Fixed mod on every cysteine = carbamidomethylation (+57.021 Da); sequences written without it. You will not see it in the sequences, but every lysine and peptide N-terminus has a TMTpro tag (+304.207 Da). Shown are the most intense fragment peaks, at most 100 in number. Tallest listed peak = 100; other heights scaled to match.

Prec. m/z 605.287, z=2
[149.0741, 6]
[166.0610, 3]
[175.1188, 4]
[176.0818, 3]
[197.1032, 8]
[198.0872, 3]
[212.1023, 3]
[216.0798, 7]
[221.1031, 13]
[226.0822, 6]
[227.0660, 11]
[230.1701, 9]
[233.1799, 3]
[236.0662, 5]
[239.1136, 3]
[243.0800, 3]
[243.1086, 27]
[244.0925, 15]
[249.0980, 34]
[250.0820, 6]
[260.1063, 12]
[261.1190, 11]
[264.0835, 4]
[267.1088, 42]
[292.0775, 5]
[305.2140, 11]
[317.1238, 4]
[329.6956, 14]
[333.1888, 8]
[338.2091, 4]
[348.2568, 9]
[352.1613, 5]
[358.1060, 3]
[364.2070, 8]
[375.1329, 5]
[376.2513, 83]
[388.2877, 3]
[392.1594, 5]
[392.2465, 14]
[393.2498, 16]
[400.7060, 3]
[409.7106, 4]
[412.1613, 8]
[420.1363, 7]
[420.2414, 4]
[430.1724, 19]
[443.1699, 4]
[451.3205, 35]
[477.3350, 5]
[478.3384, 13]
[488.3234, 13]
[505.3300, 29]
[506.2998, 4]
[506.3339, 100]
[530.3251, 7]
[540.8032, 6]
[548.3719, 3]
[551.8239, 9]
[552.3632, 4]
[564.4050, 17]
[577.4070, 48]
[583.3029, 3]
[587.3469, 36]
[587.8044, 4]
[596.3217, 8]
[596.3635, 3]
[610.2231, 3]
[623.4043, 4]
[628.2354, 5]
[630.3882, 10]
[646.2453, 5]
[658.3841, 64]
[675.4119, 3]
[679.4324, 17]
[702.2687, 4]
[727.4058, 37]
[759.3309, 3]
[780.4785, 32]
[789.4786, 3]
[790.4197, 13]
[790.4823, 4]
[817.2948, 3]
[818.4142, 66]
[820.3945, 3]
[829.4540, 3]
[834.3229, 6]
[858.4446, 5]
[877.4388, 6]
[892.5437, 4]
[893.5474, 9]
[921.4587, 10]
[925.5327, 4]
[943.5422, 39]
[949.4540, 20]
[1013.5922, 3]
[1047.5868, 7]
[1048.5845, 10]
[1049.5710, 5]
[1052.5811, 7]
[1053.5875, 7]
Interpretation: APGGACMQN
Certainty: almost certain
Chemical formula: C42[13C]7H81N13[15N]2O16S2 | Bonds covered: 6 of 8 | Order not fixed by the main ion series: P2-G3, Q8-N9
Interpreted peaks: y2 = 261.1190, y3 = 392.1594, y8 = 834.3229, b1 = 376.2513, b3 = 530.3251, b4 = 587.3469, b5 = 658.3841, b6 = 818.4142, b7 = 949.4540, y2-H2O = 243.1086, y2-NH3 = 244.0925, y3-NH3 = 375.1329, y8-NH3 = 817.2948, a1 = 348.2568, a5 = 630.3882, a6 = 790.4197, a7 = 921.4587, int(PGG) = 212.1023, int(CMQ) = 420.1363, int(PGGAC) = 443.1699, cleaved tag = 305.2140

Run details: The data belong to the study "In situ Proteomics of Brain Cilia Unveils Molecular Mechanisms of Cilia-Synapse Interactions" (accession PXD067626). This sample is of Mus musculus origin. Recorded for this sample: extract: streptavidin-enriched biotinylated proteins; fraction: fraction 4. Proteins were digested with trypsin. Fragmentation | HCD.